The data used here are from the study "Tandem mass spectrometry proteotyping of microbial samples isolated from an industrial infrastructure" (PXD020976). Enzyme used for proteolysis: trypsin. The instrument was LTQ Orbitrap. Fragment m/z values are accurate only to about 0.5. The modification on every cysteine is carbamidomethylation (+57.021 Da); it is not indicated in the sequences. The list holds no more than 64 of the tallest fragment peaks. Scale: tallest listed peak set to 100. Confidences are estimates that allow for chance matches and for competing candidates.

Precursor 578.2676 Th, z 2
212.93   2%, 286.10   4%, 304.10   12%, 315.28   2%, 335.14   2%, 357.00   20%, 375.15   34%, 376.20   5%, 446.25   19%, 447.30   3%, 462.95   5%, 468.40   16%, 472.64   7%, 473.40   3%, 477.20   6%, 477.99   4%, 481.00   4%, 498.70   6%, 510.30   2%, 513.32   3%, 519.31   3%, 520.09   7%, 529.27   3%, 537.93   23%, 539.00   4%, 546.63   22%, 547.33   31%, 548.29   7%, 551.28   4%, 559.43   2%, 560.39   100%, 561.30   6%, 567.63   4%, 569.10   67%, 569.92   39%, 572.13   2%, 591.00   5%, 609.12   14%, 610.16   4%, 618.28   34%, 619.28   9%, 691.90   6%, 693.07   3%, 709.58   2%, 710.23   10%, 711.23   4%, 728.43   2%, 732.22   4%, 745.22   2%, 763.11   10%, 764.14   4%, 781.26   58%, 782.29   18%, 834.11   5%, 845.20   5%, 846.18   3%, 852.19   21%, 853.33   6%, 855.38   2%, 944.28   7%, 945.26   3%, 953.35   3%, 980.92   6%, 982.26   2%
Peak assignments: 446.25 y4 | 547.33 y5 | 618.28 y6 | 537.93 b5 | 609.12 b6 | 710.23 b7 | 529.27 y5-H2O | 468.40 y9-H2O 2+ | 357.00 b4-H2O | 520.09 b5-H2O | 304.10 b3 or y2 | 375.15 y3 or b4 | 781.26 y7 or b8 | 852.19 b9 or y8 | 569.10 p-H2O 2+ | 447.30 y4 13C | 539.00 b5 13C | 548.29 y5 13C | 610.16 b6 13C | 619.28 y6 13C | 711.23 b7 13C
Peptide matches:
- DSTAYATAAER [almost certain]
Modified residues: none | Calculated monoisotopic mass: 1154.5204 Da | Precursor neutral mass: 1154.521 Da | Order not fixed by the main ion series: D1-Y5, A8-R11